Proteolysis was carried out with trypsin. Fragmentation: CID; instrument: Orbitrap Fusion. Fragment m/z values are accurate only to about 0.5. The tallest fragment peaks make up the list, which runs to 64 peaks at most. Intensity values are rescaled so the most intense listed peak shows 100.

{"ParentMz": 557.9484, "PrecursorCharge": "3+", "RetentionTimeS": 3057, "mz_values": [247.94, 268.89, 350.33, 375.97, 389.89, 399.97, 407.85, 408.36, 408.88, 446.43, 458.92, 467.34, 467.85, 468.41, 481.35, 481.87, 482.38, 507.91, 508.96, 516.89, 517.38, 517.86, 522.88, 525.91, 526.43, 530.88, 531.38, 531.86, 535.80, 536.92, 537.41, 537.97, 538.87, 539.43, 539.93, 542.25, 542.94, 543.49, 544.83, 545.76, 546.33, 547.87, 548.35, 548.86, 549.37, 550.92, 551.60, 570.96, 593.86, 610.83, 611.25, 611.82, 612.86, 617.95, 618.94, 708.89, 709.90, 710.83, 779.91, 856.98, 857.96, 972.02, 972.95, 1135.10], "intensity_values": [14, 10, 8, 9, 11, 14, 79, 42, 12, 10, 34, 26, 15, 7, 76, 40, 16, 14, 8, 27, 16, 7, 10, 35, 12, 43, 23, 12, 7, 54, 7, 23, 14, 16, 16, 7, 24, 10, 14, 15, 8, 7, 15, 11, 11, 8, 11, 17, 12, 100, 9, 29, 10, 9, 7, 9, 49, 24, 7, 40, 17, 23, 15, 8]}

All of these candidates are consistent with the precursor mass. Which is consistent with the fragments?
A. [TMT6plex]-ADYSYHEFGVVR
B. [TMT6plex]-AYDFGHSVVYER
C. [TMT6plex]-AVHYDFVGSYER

Answer C: [TMT6plex]-AVHYDFVGSYER.

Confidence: confident
Peak labels:
610.83: y5
709.90: y6
856.98: y7
972.02: y8
1135.10: y9
399.97: b2
536.92: b3
268.89: b3++
350.33: b4++
407.85: b5++
481.35: b6++
530.88: b7++
535.80: y4-H2O
593.86: y5-NH3 or b9-H2O++
551.60: parent-H2O+++
710.83: y6 isotope
857.96: y7 isotope
972.95: y8 isotope